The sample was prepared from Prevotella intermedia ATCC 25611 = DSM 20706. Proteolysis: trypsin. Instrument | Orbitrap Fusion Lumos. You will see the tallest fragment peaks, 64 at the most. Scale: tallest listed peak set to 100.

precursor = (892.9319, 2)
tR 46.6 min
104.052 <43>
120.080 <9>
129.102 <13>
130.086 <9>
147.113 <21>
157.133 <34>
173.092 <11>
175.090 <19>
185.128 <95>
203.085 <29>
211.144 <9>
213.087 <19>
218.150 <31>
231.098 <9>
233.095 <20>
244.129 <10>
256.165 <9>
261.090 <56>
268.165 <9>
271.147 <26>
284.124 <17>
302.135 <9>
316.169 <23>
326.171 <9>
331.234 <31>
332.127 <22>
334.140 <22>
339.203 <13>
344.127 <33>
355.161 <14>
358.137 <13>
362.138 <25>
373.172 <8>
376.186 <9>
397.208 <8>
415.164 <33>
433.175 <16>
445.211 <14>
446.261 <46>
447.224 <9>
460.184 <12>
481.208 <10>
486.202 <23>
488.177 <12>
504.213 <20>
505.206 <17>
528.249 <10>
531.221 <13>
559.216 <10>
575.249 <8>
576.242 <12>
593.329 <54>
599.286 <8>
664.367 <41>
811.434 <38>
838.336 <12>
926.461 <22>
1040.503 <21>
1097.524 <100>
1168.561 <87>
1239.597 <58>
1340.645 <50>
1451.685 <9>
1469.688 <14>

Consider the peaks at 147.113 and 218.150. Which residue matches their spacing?
The gap equals 71.037 and corresponds to alanine (A), which has a residue mass of 71.037.

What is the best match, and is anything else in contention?
IAMETAAGNDFAFDLAK (confidence 0.99)

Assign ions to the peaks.
y1 147.113, y2 218.150, y3 331.234, y4 446.261, y5 593.329, y6 664.367, y7 811.434, y8 926.461, y9 1040.503, y10 1097.524, y11 1168.561, y12 1239.597, y13 1340.645, y14 1469.688, b2 185.128, b3 316.169, b4 445.211, y1-H2O 129.102, y1-NH3 130.086, y14-H2O 1451.685, b5-H2O 528.249, b6-H2O 599.286, a2 157.133, int TA 173.092, int AM-CO 175.090, int AM 203.085, int ET-H2O 213.087, int ET 231.098, int ME-CO 233.095, int TAA 244.129, int ME 261.090, int ETA-H2O 284.124, int ETA 302.135, int AME 332.127, int DFA 334.140, int MET-H2O 344.127, int AGND 358.137, int MET 362.138, int ETAA 373.172, int FDL 376.186, int AMET 433.175, int AFDL 447.224, int DFAF 481.208, immonium M 104.052, immonium F 120.080

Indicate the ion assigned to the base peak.
Assignment for m/z 1097.524: y10, i.e. the last 10 residues (GNDFAFDLAK), charge 1+.

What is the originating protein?
peptidylprolyl isomerase (CTM58_04850, A0A2M8TU74), residues 51 to 67 (other genes whose proteins hold it: 10).

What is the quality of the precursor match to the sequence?
The computed m/z is 892.9298; the error is therefore +2.3 ppm.